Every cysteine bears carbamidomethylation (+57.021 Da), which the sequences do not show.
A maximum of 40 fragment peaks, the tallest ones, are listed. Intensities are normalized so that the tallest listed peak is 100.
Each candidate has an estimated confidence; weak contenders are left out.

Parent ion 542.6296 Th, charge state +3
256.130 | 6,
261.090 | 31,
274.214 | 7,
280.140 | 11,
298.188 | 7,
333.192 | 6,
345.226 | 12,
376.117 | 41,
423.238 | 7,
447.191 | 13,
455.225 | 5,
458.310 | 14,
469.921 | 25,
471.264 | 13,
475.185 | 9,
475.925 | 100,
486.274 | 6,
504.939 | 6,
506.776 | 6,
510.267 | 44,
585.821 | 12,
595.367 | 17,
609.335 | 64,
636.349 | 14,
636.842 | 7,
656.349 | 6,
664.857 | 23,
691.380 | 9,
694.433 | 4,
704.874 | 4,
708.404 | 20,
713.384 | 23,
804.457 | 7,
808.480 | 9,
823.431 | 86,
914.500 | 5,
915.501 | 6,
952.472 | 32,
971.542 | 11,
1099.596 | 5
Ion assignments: y3 +GLR at 345.226, y4 +L at 458.310, y5 +H at 595.367, y5 2+ at 298.188, y6 +V at 694.433, y7 +N at 808.480, y8 +Y at 971.542, y8 2+ at 486.274, y9 +Q at 1099.596, y10 2+ +A at 585.821, y11 2+ +T at 636.349, y12 2+ +G at 664.857, y13 2+ +P at 713.384, y13 3+ at 475.925, y14 3+ +S at 504.939, y12-NH3 2+ at 656.349, y13-NH3 2+ at 704.874, PGT internal at 256.130, PGTAQ internal at 455.225
Candidate: LSPGTAQYNVHLGLR, near certain
Formula: C72H116N22O21; Calculated monoisotopic mass: 1624.8685 Da; Error: -1.0 ppm; Backbone bonds with an ion: 12 of 14; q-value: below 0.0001; Source protein: Non-ribosomal peptide synthase MxaA (MXAN_4525, Q1D3T0); Protein's organism: Myxococcus xanthus; Precursor neutral mass: 1624.867 Da; Order not shown by the fragments: G13-R15

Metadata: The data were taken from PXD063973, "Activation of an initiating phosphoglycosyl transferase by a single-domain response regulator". Sample species: Myxococcus xanthus DK 1622. Experimental condition: strain: DK1622 background; material: cells. Digested with trypsin. These are HCD spectra acquired on Orbitrap Exploris 480.